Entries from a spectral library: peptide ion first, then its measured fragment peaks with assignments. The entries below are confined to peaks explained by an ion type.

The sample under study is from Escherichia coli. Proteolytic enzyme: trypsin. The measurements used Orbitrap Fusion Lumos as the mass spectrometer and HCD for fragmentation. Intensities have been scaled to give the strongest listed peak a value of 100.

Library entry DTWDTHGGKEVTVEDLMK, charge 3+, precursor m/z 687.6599
159.092	27	W immonium
189.088	54	a2+
217.083	42	b2+
613.778	30	b11++
615.636	44	y16+++
635.308	25	y5+
681.657	66	precursor-H2O+++
721.872	30	y13++
734.378	38	y6+
772.396	35	y14++
829.909	47	y15++
835.426	74	y7+
835.870	23	b15++
922.949	100	y16++
934.495	27	y8+
Posterior probability: 99%